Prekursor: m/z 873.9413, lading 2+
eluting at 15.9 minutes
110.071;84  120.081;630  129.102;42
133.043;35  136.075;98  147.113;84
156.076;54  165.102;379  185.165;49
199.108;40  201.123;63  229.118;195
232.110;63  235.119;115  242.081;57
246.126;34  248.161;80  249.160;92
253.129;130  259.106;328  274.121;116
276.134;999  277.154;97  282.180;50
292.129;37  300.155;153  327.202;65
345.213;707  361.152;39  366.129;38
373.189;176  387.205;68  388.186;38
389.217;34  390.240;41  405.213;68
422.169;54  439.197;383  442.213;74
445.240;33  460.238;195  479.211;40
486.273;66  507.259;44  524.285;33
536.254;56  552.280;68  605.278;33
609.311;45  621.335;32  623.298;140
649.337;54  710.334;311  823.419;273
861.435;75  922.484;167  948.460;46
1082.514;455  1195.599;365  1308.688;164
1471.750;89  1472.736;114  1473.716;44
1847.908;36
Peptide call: FQYLLC(+57.02)VLSYDPTK, 0.99
Modified residues: carbamidomethylation on C6
Precursor error: -1.0 ppm
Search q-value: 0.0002
Precursor neutral mass: 1745.868 Da
Fragment annotation:
110.071;84[n/a]  120.081;630[immonium F]  129.102;42[y1-H2O]
133.043;35[immonium C(cam)]  136.075;98[immonium Y]  147.113;84[y1]
156.076;54[n/a]  165.102;379[n/a]  185.165;49[n/a]
199.108;40[PT internal]  201.123;63[LS internal]  229.118;195[n/a]
232.110;63[n/a]  235.119;115[n/a]  242.081;57[n/a]
246.126;34[LC(+57.02)-CO internal]  248.161;80[y2]  249.160;92[YL-CO internal]
253.129;130[n/a]  259.106;328[b2-NH3]  274.121;116[LC(+57.02) internal]
276.134;999[b2]  277.154;97[YL internal]  282.180;50[n/a]
292.129;37[QY internal]  300.155;153[n/a]  327.202;65[y3-H2O]
345.213;707[y3]  361.152;39[n/a]  366.129;38[SYD internal]
373.189;176[LC(+57.02)V internal]  387.205;68[LLC(+57.02) internal]  388.186;38[n/a]
389.217;34[n/a]  390.240;41[YLL internal]  405.213;68[QYL internal]
422.169;54[b3-NH3]  439.197;383[b3]  442.213;74[n/a]
445.240;33[n/a]  460.238;195[y4]  479.211;40[LSYD internal]
486.273;66[LLC(+57.02)V internal]  507.259;44[n/a]  524.285;33[a4]
536.254;56[n/a]  552.280;68[b4]  605.278;33[n/a]
609.311;45[n/a]  621.335;32[n/a]  623.298;140[y5]
649.337;54[n/a]  710.334;311[y6]  823.419;273[y7]
861.435;75[n/a]  922.484;167[y8]  948.460;46[n/a]
1082.514;455[y9]  1195.599;365[y10]  1308.688;164[y11]
1471.750;89[y12]  1472.736;114[n/a]  1473.716;44[n/a]
1847.908;36[n/a]

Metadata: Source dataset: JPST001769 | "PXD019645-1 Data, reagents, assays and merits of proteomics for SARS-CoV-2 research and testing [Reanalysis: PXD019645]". Proteolysis was carried out with trypsin. The data come from Orbitrap Fusion Lumos.